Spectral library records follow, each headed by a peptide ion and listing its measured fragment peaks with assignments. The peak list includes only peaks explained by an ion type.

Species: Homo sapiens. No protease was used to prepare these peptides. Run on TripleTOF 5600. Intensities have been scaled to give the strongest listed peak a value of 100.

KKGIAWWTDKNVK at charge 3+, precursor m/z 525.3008
159.091;10 (W immonium)
257.197;5 (b2)
370.245;3 (internal KGIA)
498.341;3 (b5)
519.627;3 (prec-NH3+++)
586.325;2 (y5-NH3)
603.352;5 (y5)
667.382;3 (b6-NH3)
684.417;4 (b6)
686.371;2 (y6-H2O)
704.392;18 (y6)
723.402;9 (y12++)
872.468;3 (y7-H2O)
890.467;11 (y7)
1076.542;2 (y8)
1317.709;4 (y11)
1445.764;8 (y12)
1573.888;100 (prec)
Probability correct: 99%

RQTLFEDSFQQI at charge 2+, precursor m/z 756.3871
101.072;36 (Q immonium)
120.079;100 (F immonium)
242.148;67 (y2-H2O)
243.130;25 (y2-NH3)
260.160;16 (y2)
479.178;18 (internal FEDS)
499.298;38 (b4)
646.369;39 (b5)
775.402;34 (b6)
873.420;16 (b7-NH3)
890.440;84 (b7)
959.453;18 (b8-H2O)
977.468;36 (b8)
1096.540;34 (a9)
1124.537;30 (b9)
1252.604;27 (b10)
Probability correct: 99%